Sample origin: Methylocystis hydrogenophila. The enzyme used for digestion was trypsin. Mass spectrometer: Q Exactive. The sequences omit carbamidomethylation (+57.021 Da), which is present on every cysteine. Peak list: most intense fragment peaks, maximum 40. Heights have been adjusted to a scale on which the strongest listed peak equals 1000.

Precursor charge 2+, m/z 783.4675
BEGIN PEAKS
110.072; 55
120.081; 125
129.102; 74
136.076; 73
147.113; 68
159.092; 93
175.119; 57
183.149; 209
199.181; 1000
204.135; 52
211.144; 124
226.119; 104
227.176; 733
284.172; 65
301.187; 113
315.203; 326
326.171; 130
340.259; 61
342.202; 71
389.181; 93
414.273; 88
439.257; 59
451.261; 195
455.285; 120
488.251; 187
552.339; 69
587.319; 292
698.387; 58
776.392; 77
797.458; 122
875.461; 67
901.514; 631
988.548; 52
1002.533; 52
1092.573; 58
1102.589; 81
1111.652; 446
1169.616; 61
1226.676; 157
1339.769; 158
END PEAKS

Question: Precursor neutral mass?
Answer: 1564.920 Da, found by subtracting 1.00728 from the m/z and multiplying the difference by 2.

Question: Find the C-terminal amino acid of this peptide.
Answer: K = lysine.

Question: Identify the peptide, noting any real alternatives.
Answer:
1. LILDPIPQYVVPAK, 0.99

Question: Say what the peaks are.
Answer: y1 +K = 147.113; y3 +PA = 315.203; y4 +V = 414.273; y8 = 901.514; y8(2+) = 451.261; y10 +PI = 1111.652; y11 +D = 1226.676; y12 +L = 1339.769; b2 +LI = 227.176; b3 +L = 340.259; b4 +D = 455.285; b5 +P = 552.339; y1-H2O = 129.102; a2 = 199.181; int. PI-CO = 183.149; int. PI = 211.144; int. PQ = 226.119; int. LDP = 326.171; int. ILD = 342.202; int. PQY = 389.181; int. ILDP = 439.257; int. PQYV = 488.251; int. PQYVV = 587.319; int. PIPQYV = 698.387; imm. Y = 136.076

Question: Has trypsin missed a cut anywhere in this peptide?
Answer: No missed cleavages.

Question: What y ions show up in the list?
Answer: y1, y3, y4, y8, y10, y11 and y12.

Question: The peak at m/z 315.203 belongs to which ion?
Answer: Peak at m/z 315.203, assigned y3: the last 3 residues (PAK), charge 1+.

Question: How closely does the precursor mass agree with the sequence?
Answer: Since the calculated m/z is 783.4687, the error works out to -1.5 ppm.